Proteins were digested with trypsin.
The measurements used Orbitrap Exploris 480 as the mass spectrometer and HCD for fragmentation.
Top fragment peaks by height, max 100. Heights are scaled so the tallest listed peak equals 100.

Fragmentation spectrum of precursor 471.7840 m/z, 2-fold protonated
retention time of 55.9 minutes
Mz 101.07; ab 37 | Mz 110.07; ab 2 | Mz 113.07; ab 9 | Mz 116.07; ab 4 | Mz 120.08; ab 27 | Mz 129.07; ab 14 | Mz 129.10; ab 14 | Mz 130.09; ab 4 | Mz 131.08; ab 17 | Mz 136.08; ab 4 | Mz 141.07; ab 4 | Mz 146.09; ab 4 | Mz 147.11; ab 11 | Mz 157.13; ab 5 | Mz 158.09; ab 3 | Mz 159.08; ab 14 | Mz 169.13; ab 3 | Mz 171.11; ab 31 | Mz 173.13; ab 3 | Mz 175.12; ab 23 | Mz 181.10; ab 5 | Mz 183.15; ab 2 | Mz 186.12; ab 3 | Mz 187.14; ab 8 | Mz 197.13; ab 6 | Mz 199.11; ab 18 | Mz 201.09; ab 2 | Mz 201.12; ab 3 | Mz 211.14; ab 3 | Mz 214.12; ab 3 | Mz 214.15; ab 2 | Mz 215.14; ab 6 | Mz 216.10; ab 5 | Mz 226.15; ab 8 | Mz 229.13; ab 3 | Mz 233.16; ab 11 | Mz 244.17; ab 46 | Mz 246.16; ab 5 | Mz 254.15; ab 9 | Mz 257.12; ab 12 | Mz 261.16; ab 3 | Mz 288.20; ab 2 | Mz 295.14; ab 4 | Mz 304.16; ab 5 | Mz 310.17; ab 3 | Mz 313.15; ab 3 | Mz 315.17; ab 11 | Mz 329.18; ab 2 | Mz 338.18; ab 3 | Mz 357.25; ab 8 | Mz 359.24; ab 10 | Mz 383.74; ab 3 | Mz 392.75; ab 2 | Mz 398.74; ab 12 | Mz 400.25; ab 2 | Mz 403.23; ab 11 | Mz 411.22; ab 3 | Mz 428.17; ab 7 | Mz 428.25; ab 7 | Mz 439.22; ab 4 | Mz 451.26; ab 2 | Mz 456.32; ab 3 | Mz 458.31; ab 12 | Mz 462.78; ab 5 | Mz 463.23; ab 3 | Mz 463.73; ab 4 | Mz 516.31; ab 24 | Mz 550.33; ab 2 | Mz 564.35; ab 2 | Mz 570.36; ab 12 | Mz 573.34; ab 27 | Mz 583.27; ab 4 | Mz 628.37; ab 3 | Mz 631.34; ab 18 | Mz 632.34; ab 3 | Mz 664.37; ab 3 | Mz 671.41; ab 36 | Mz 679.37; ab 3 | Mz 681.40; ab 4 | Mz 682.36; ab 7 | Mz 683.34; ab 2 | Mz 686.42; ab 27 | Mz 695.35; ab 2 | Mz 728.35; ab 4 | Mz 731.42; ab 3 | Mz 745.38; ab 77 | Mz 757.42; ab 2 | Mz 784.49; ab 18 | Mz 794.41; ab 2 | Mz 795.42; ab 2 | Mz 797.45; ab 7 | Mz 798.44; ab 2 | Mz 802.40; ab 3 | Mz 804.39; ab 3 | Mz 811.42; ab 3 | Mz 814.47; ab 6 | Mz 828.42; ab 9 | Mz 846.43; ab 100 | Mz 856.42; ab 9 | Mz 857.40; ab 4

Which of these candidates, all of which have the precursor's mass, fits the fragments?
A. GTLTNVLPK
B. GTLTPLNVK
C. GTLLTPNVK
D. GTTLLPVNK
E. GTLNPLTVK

A, peptide GTLTNVLPK. Matched b and y ion counts: 9 for A, 6 for B, 5 for C, 6 for D and 5 for E.

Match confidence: high, 99%
Ions assigned:
* 147.11 = y1
* 244.17 = y2
* 357.25 = y3
* 456.32 = y4
* 570.36 = y5
* 671.41 = y6
* 784.49 = y7
* 392.75 = y7^2+
* 159.08 = b2
* 129.10 = y1-18
* 130.09 = y1-17
* 226.15 = y2-18
* 383.74 = y7-18^2+
* 141.07 = b2-18
* 254.15 = b3-18
* 681.40 = b7-18
* 131.08 = a2
* 462.78 = parent-18^2+
* 315.17 = internal TNV
* 329.18 = internal LTN
* 428.25 = internal LTNV
Probably mixed in: GAQLDVLAR, charge 2, m/z 471.77; its peaks: b2 129.07, y1 175.12, y2 246.16, b3 257.12, y3 359.24, y4 458.31, y5 573.34, y6 686.42, y7 814.47